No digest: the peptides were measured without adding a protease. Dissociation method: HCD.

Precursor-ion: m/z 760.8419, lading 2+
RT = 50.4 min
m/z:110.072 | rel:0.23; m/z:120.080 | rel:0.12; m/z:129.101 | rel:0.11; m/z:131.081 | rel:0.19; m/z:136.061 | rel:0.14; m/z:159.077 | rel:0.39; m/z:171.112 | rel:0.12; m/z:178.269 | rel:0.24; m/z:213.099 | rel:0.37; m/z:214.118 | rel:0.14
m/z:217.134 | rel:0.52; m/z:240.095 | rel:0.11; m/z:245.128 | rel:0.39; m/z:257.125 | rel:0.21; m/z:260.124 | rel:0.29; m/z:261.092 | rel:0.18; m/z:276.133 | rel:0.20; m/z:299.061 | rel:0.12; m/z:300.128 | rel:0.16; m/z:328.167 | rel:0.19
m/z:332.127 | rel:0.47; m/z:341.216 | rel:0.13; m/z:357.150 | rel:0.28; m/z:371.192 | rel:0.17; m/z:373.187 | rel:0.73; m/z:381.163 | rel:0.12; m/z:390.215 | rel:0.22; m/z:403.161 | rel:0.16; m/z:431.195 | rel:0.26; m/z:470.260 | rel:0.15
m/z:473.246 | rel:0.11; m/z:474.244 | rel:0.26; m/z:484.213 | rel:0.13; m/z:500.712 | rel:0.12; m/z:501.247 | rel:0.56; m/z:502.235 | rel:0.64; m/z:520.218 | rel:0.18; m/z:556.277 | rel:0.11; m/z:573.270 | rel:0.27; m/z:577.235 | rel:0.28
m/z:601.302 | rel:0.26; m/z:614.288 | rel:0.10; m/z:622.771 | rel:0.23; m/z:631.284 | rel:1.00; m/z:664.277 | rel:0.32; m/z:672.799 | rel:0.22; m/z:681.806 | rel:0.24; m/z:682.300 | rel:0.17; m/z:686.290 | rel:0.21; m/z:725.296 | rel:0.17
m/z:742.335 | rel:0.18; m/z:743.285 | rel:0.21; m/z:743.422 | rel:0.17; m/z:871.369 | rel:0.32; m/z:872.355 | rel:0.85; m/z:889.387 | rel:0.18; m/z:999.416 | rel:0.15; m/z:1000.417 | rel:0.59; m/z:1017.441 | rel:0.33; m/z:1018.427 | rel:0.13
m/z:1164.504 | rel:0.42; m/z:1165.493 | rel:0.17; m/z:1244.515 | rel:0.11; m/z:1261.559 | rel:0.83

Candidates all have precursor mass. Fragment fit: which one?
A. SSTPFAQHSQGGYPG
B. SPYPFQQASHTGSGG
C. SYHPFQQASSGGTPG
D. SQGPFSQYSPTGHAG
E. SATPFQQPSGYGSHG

Choose E, SATPFQQPSGYGSHG.

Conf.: secure, 99%
Peak annotations:
  110.072 immonium H
  120.080 immonium F
  131.081 a2
  159.077 b2
  213.099 y2
  217.134 internal PF-CO
  245.128 internal PF
  257.125 internal QQ
  260.124 b3
  276.133 internal FQ
  300.128 y3
  357.150 y4
  373.187 internal PFQ
  381.163 y8(2+)
  500.712 y10-NH3(2+)
  501.247 internal PFQQ
  520.218 y5
  577.235 y6
  614.288 b6-H2O
  622.771 y12-NH3(2+)
  631.284 y12(2+)
  664.277 y7
  672.799 y13-H2O(2+)
  681.806 y13(2+)
  871.369 y9-H2O
  872.355 y9-NH3
  889.387 y9
  999.416 y10-H2O
  1000.417 y10-NH3
  1017.441 y10
  1164.504 y11
  1244.515 y12-NH3
  1261.559 y12